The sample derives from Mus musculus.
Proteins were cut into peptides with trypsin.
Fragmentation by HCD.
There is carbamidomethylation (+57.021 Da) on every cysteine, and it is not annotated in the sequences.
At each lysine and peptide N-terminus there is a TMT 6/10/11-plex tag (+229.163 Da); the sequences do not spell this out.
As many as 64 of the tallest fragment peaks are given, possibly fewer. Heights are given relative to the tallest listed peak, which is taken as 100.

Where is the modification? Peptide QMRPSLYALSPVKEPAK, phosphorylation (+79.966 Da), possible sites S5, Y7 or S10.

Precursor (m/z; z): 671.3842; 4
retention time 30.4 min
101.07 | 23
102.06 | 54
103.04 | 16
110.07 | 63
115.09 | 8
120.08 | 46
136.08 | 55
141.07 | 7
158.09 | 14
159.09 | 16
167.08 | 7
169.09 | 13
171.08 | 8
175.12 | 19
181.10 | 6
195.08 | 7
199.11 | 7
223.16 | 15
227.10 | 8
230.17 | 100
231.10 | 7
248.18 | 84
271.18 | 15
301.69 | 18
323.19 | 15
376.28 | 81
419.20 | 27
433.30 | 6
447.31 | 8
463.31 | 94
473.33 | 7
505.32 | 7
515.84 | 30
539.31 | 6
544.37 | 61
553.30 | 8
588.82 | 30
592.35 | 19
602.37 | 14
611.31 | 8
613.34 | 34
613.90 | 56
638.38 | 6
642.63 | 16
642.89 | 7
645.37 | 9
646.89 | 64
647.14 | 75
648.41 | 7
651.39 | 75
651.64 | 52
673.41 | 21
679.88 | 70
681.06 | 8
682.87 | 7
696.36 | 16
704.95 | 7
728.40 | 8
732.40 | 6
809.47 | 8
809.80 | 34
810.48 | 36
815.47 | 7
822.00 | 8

It is S10, and not Y7, that fits b7^2+ at 553.30 and b8^2+ at 588.82. The observation of b7^2+ at 553.30 and b8^2+ at 588.82 is consistent with S10 and inconsistent with S5. The residue carrying it is S10: QMRPSLYALS[+79.9663]PVKEPAK.

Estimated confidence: 0.98
Peak labels: cleaved tag 230.17, y1 376.28, precursor-98^4+ isotope 647.14, b10-98^2+ 679.88, precursor-98^4+ 646.89, y3 544.37, y7^2+ 613.90, imm(Y) 136.08, imm(E) 102.06, b8^2+ 588.82, y5^2+ 515.84, imm(Q) 101.07, y4 673.41, b3^2+ 323.19, b3 645.37, y2 447.31, b7^2+ 553.30, b11-98^2+ 728.40, y11-98^2+ 822.00, y9-98^2+ 704.95, y8-98^2+ 648.41